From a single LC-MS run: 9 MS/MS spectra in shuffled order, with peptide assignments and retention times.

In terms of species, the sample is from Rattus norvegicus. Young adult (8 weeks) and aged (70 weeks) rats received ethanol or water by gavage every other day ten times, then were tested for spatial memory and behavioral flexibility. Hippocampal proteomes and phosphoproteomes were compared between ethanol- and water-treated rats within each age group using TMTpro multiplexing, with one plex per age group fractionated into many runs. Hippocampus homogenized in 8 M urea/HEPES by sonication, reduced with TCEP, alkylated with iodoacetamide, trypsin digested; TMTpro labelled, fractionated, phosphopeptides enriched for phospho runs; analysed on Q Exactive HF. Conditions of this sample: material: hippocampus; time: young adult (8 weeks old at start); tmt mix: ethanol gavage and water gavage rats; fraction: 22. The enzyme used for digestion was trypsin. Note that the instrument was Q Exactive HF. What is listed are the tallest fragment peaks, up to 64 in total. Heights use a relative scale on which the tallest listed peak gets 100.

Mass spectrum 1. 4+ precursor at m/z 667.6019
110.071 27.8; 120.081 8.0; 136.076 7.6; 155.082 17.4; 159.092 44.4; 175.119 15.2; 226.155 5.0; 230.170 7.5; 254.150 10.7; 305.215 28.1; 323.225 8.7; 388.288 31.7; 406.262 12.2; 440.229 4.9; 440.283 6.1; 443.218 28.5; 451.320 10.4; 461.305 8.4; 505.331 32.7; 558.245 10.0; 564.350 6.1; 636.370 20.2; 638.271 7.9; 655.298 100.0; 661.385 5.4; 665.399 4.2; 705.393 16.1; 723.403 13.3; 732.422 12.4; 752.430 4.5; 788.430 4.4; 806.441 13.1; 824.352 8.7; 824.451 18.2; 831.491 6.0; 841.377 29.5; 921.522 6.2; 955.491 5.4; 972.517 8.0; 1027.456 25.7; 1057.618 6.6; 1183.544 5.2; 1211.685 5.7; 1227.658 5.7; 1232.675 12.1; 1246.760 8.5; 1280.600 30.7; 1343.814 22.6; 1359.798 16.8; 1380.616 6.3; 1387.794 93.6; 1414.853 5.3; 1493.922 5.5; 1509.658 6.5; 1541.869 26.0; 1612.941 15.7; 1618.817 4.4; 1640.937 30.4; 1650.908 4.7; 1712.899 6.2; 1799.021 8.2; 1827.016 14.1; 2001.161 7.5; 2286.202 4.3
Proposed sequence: (tmtpro)-TVMSTMK(tmtpro)PGVWWPDMHR (very strong, 99%)
Fragment ions: 110.07 -> immonium H | 155.08 -> int. PG | 159.09 -> immonium W | 175.12 -> y1 | 254.15 -> int. PGV | 305.22 -> whole tag | 406.26 -> b1 | 440.23 -> int. PGVW | 443.22 -> y3 | 505.33 -> b2 | 558.25 -> y4 | 564.35 -> int. MK(tmtpro) | 636.37 -> b3 | 638.27 -> y5-NH3 | 655.30 -> y5 | 665.40 -> int. TMK(tmtpro) | 705.39 -> b4-H2O | 723.40 -> b4 | 752.43 -> int. STMK(tmtpro) | 806.44 -> b5-H2O | 824.35 -> y6-NH3 | 824.45 -> b5 | 841.38 -> y6 | 955.49 -> b6 | 1027.46 -> y7 | 1183.54 -> y9 | 1280.60 -> y10 | 1359.80 -> a7 | 1387.79 -> b7 | 1541.87 -> b9 | 1612.94 -> a10 | 1640.94 -> b10 | 1712.90 -> y11 | 1799.02 -> a11 | 1827.02 -> b11
Recorded at 72.6 min

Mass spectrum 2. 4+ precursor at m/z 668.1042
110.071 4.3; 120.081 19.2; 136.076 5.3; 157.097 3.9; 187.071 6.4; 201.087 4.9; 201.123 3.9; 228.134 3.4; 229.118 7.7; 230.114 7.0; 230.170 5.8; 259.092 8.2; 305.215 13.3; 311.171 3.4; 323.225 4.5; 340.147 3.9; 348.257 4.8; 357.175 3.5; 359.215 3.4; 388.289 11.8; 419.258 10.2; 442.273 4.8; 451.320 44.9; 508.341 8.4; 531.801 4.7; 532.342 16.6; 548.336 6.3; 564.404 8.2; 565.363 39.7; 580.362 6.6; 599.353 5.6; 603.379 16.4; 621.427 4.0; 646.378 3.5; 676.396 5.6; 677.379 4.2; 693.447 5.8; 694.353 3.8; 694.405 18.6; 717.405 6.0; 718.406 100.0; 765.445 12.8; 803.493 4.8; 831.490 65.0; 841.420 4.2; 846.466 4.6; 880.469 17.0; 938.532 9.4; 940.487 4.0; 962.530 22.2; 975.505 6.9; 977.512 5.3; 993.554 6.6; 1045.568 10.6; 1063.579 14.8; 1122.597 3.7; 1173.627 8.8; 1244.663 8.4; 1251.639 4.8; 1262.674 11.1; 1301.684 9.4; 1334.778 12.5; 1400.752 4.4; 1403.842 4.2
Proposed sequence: (tmtpro)-NIADLMTQAGVEELDAENK(tmtpro) (very strong, 99%)
Fragment ions: 157.10 -> int. GV | 187.07 -> int. AD | 201.09 -> int. AE | 201.12 -> int. DL-CO | 228.13 -> int. AGV | 229.12 -> int. DL | 230.11 -> int. TQ | 259.09 -> int. EE | 305.22 -> whole tag | 357.18 -> int. AGVE | 419.26 -> b1 | 451.32 -> y1 | 532.34 -> b2 | 548.34 -> y2-NH3 | 565.36 -> y2 | 603.38 -> b3 | 676.40 -> y3-H2O | 677.38 -> y3-NH3 | 694.41 -> y3 | 718.41 -> b4 | 765.45 -> y4 | 803.49 -> a5 | 831.49 -> b5 | 880.47 -> y5 | 962.53 -> b6 | 993.55 -> y6 | 1045.57 -> b7-H2O | 1063.58 -> b7 | 1122.60 -> y7 | 1173.63 -> b8-H2O | 1244.66 -> b9-H2O | 1251.64 -> y8 | 1262.67 -> b9 | 1301.68 -> b10-H2O | 1400.75 -> b11-H2O
Recorded at 91.5 min

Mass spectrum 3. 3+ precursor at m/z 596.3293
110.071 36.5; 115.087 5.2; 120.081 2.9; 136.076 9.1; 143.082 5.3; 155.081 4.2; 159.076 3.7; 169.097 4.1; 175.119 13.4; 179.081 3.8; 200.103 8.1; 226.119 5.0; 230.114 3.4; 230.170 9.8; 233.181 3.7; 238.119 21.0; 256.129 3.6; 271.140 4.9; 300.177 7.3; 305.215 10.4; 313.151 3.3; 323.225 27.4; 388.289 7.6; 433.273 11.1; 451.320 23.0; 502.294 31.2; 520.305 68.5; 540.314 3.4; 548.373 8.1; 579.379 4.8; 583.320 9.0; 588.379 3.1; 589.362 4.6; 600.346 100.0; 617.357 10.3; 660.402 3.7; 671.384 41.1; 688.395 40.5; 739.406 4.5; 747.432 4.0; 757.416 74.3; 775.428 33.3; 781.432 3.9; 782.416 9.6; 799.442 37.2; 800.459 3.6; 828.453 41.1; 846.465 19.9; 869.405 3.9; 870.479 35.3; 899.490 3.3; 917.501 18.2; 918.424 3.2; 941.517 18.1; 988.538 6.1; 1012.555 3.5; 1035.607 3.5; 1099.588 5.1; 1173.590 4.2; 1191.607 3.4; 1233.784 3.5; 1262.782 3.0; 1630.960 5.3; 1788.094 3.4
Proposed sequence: (tmtpro)-GASPASAAAQAPGASLR (very strong, 99%)
Fragment ions: 115.09 -> int. AA-CO | 143.08 -> int. AA | 155.08 -> int. PG | 159.08 -> int. AS | 169.10 -> int. PA | 175.12 -> y1 | 200.10 -> int. AQ | 226.12 -> int. APG | 230.11 -> int. ASA | 238.12 -> int. ASP-H2O | 256.13 -> int. ASP | 271.14 -> int. AAQ | 305.22 -> whole tag | 313.15 -> int. PGAS | 433.27 -> b2 | 502.29 -> b3-H2O | 520.31 -> b3 | 583.32 -> y6-NH3 | 589.36 -> a4 | 600.35 -> y6 | 617.36 -> b4 | 660.40 -> a5 | 671.38 -> y7 | 688.40 -> b5 | 747.43 -> a6 | 757.42 -> b6-H2O | 775.43 -> b6 | 781.43 -> y8-H2O | 782.42 -> y8-NH3 | 799.44 -> y8 | 828.45 -> b7-H2O | 846.47 -> b7 | 870.48 -> y9 | 899.49 -> b8-H2O | 917.50 -> b8 | 941.52 -> y10 | 988.54 -> b9 | 1012.56 -> y11 | 1099.59 -> y12
Recorded at 41.6 min

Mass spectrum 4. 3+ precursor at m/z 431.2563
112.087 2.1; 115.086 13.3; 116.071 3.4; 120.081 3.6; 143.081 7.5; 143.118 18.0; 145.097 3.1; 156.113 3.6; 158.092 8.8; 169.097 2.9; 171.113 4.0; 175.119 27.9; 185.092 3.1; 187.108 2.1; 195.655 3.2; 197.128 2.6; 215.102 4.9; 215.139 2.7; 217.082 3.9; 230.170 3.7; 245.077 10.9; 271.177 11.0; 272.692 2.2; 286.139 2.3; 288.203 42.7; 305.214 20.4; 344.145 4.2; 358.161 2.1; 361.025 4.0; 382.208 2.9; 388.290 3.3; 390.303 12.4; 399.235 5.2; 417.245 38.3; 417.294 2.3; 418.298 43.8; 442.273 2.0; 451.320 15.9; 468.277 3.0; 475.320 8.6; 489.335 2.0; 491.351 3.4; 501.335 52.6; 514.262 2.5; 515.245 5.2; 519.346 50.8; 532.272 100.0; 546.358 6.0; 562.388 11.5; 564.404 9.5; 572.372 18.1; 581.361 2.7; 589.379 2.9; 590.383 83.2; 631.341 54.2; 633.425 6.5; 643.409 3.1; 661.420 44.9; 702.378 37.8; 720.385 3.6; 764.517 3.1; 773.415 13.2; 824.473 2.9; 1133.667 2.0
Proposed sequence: (tmtpro)-LTAAVDELR (very strong, 99%)
Fragment ions: 112.09 -> immonium R-NH3 | 115.09 -> int. AA-CO | 143.08 -> int. AA | 143.12 -> int. AV-CO | 158.09 -> y1-NH3 | 171.11 -> int. AV | 175.12 -> y1 | 187.11 -> int. VD-CO | 215.10 -> int. VD | 217.08 -> int. DE-CO | 245.08 -> int. DE | 271.18 -> y2-NH3 | 286.14 -> int. AVD | 288.20 -> y2 | 305.21 -> whole tag | 344.15 -> int. VDE | 358.16 -> int. DEL | 390.30 -> a1 | 399.24 -> y3-H2O | 417.25 -> y3 | 418.30 -> b1 | 491.35 -> a2 | 501.34 -> b2-H2O | 514.26 -> y4-H2O | 515.25 -> y4-NH3 | 519.35 -> b2 | 532.27 -> y4 | 562.39 -> a3 | 572.37 -> b3-H2O | 590.38 -> b3 | 631.34 -> y5 | 633.43 -> a4 | 643.41 -> b4-H2O | 661.42 -> b4 | 702.38 -> y6 | 773.42 -> y7
Recorded at 63.6 min

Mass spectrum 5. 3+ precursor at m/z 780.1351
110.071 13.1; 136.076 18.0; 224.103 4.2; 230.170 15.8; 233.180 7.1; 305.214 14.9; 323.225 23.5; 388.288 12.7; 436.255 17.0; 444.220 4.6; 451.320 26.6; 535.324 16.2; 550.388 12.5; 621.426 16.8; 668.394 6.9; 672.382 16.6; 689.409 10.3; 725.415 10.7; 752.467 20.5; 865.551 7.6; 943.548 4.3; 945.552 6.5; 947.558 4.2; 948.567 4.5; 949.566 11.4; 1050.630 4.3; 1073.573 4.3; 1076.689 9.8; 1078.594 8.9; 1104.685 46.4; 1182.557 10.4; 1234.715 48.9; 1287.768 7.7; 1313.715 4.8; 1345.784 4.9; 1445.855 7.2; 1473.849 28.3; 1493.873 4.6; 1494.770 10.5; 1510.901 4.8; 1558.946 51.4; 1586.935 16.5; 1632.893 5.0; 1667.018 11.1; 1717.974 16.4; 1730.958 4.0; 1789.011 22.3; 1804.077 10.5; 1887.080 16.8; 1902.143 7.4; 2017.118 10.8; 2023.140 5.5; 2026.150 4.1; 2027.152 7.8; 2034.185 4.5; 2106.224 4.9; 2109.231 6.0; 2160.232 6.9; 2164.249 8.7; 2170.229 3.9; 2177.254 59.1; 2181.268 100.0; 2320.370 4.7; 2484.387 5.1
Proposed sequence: (tmtpro)-MVHK(tmtpro)PSGQIMAVK(tmtpro) (very strong, 99%)
Fragment ions: 110.07 -> immonium H | 305.21 -> whole tag | 436.26 -> b1 | 451.32 -> y1 | 535.32 -> b2 | 550.39 -> y2 | 621.43 -> y3 | 672.38 -> b3 | 752.47 -> y4 | 865.55 -> y5 | 1050.63 -> y7 | 1076.69 -> a4 | 1104.69 -> b4 | 1234.72 -> y9 | 1345.78 -> b7 | 1445.86 -> a8 | 1473.85 -> b8 | 1558.95 -> a9 | 1586.94 -> b9 | 1667.02 -> y10 | 1717.97 -> b10 | 1789.01 -> b11 | 1804.08 -> y11
Recorded at 48.0 min

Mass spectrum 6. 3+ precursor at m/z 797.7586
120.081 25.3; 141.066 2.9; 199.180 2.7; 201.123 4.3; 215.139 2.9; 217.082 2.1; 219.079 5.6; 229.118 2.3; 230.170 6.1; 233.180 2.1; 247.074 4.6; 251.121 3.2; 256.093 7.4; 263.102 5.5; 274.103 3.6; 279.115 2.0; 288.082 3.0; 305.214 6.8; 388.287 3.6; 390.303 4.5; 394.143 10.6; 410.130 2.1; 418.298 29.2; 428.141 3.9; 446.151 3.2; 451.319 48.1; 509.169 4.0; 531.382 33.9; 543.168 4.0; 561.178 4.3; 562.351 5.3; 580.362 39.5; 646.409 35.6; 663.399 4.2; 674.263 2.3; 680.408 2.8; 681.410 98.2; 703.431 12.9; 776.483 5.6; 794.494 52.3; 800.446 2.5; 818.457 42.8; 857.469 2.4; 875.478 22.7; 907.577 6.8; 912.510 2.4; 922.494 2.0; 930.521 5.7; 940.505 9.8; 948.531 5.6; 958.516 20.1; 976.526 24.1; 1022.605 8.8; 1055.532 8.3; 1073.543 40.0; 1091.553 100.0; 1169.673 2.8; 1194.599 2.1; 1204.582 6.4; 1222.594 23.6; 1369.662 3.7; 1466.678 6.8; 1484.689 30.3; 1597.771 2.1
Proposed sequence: (tmtpro)-IIDGDGTDMFDIITEK(tmtpro) (very strong, 99%)
Fragment ions: 120.08 -> immonium F | 201.12 -> int. ID-CO | 215.14 -> int. IT | 217.08 -> int. TD | 219.08 -> int. DM-CO | 229.12 -> int. ID | 247.07 -> int. DM | 251.12 -> int. MF-CO | 256.09 -> int. DGT-H2O | 263.10 -> int. FD | 274.10 -> int. DGT | 279.12 -> int. MF | 288.08 -> int. DGD | 305.21 -> whole tag | 390.30 -> a1 | 394.14 -> int. DMF | 418.30 -> b1 | 451.32 -> y1 | 509.17 -> int. DMFD | 531.38 -> b2 | 562.35 -> y2-H2O | 580.36 -> y2 | 646.41 -> b3 | 663.40 -> y3-H2O | 681.41 -> y3 | 703.43 -> b4 | 776.48 -> y4-H2O | 794.49 -> y4 | 800.45 -> b5-H2O | 818.46 -> b5 | 857.47 -> b6-H2O | 875.48 -> b6 | 907.58 -> y5 | 948.53 -> a7 | 958.52 -> b7-H2O | 976.53 -> b7 | 1022.61 -> y6 | 1073.54 -> b8-H2O | 1091.55 -> b8 | 1169.67 -> y7 | 1194.60 -> a9 | 1204.58 -> b9-H2O | 1222.59 -> b9 | 1369.66 -> b10 | 1466.68 -> b11-H2O | 1484.69 -> b11 | 1597.77 -> b12
Recorded at 98.0 min

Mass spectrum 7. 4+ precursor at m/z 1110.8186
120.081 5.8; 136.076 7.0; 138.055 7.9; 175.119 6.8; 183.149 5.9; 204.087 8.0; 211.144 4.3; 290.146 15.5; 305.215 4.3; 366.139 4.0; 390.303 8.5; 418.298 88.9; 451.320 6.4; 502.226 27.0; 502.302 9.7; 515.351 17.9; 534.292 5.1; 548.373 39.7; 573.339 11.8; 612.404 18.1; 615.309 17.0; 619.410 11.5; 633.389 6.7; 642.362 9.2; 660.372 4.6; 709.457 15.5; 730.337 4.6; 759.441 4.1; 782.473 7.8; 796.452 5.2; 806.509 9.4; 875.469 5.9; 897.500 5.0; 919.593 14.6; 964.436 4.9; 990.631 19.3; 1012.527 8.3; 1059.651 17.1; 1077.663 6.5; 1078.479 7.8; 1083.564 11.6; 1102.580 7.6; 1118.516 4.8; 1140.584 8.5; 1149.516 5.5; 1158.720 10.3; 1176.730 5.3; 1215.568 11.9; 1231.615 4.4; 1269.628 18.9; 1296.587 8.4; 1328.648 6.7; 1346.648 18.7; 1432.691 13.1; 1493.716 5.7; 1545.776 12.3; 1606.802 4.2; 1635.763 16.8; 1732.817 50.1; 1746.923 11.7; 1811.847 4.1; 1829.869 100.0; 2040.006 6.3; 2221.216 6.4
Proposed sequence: (tmtpro)-IPPPPLASVDLDEDFLFTEPLPPPLEFANSFDIPDDR (very strong, 99%)
Fragment ions: 120.08 -> immonium F | 175.12 -> y1 | 183.15 -> int. PL-CO | 211.14 -> int. PL | 290.15 -> y2 | 305.22 -> whole tag | 390.30 -> a1 | 418.30 -> b1 | 502.23 -> y4 | 502.30 -> int. PPPPL | 515.35 -> b2 | 534.29 -> int. PPPLE | 573.34 -> int. PPPPLA | 612.40 -> b3 | 615.31 -> y5 | 709.46 -> b4 | 730.34 -> y6 | 806.51 -> b5 | 919.59 -> b6 | 964.44 -> y8 | 990.63 -> b7 | 1059.65 -> b8-H2O | 1077.66 -> b8 | 1078.48 -> y9 | 1149.52 -> y10 | 1158.72 -> b9-H2O | 1176.73 -> b9 | 1296.59 -> y11 | 1635.76 -> y14 | 1732.82 -> y15 | 1811.85 -> y16-H2O | 1829.87 -> y16 | 2040.01 -> y18
Recorded at 107.4 min

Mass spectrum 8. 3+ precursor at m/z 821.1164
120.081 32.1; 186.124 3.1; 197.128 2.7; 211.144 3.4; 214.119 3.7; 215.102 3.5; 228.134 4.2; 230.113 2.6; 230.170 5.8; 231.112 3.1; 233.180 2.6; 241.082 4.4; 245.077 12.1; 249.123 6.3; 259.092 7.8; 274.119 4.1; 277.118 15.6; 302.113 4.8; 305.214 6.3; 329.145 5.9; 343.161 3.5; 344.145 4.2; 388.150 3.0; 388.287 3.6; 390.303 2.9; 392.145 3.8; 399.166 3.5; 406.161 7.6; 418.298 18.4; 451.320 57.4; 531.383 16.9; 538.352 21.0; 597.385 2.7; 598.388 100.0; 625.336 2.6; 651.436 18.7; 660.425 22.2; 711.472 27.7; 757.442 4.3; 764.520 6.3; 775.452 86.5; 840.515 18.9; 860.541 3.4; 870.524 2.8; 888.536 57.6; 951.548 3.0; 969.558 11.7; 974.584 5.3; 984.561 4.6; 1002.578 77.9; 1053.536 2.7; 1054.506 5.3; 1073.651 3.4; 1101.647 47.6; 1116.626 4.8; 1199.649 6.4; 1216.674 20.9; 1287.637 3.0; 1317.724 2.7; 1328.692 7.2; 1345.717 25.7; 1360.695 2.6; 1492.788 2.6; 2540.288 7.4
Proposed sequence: (tmtpro)-ILEDLNVDEFEEIFK(tmtpro) (very strong, 99%)
Fragment ions: 120.08 -> immonium F | 186.12 -> int. NV-CO | 214.12 -> int. NV | 215.10 -> int. VD | 228.13 -> int. LN | 241.08 -> int. EE-H2O | 245.08 -> int. ED | 249.12 -> int. EF-CO | 259.09 -> int. EE | 277.12 -> int. EF | 305.21 -> whole tag | 329.15 -> int. NVD | 343.16 -> int. DLN | 344.15 -> int. VDE | 388.15 -> int. EFE-H2O | 390.30 -> a1 | 392.15 -> int. DEF | 406.16 -> int. EFE | 418.30 -> b1 | 451.32 -> y1 | 531.38 -> b2 | 598.39 -> y2 | 660.43 -> b3 | 711.47 -> y3 | 757.44 -> b4-H2O | 775.45 -> b4 | 840.52 -> y4 | 860.54 -> a5 | 870.52 -> b5-H2O | 888.54 -> b5 | 951.55 -> y5-H2O | 969.56 -> y5 | 974.58 -> a6 | 984.56 -> b6-H2O | 1002.58 -> b6 | 1073.65 -> a7 | 1101.65 -> b7 | 1116.63 -> y6 | 1199.65 -> b8-NH3 | 1216.67 -> b8 | 1317.72 -> a9 | 1328.69 -> b9-NH3 | 1345.72 -> b9 | 1360.70 -> y8 | 1492.79 -> b10
Recorded at 105.3 min

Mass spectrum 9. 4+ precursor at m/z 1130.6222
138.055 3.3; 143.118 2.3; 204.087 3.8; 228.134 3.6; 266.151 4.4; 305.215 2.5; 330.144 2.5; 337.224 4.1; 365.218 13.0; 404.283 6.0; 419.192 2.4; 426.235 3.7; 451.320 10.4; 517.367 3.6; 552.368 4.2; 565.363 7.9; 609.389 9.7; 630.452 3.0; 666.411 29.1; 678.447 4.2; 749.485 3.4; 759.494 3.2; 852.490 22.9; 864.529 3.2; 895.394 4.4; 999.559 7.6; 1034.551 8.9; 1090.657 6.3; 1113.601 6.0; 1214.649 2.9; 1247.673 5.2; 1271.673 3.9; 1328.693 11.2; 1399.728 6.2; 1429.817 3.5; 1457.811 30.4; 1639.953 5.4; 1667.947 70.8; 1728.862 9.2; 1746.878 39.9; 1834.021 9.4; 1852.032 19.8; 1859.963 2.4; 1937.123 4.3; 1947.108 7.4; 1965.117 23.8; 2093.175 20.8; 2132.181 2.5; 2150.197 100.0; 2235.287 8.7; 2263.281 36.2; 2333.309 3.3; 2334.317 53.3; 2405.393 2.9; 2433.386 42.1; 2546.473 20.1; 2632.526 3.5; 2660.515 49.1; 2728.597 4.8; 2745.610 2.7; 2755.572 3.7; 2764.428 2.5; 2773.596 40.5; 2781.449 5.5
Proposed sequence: (tmtpro)-VLLEC(cam)DGRPIPLPSLQGIAVLNIPSYAGGTNFWGGTK(tmtpro) (very strong, 99%)
Fragment ions: 228.13 -> int. LN | 305.22 -> whole tag | 404.28 -> b1 | 419.19 -> int. PSYA | 426.24 -> int. PSLQ | 451.32 -> y1 | 517.37 -> b2 | 552.37 -> y2 | 609.39 -> y3 | 630.45 -> b3 | 666.41 -> y4 | 759.49 -> b4 | 852.49 -> y5 | 999.56 -> y6 | 1034.55 -> b6 | 1113.60 -> y7 | 1214.65 -> y8 | 1247.67 -> b8 | 1271.67 -> y9 | 1328.69 -> y10 | 1399.73 -> y11 | 1429.82 -> a10 | 1457.81 -> b10 | 1639.95 -> a12 | 1667.95 -> b12 | 1728.86 -> y14-H2O | 1746.88 -> y14 | 1834.02 -> b14-H2O | 1852.03 -> b14 | 1859.96 -> y15 | 1937.12 -> a15 | 1947.11 -> b15-H2O | 1965.12 -> b15 | 2093.18 -> b16 | 2132.18 -> b17-H2O | 2150.20 -> b17 | 2235.29 -> a18 | 2263.28 -> b18 | 2334.32 -> b19 | 2405.39 -> a20 | 2433.39 -> b20 | 2546.47 -> b21 | 2632.53 -> a22 | 2660.52 -> b22 | 2745.61 -> a23 | 2755.57 -> b23-H2O | 2773.60 -> b23
Recorded at 103.0 min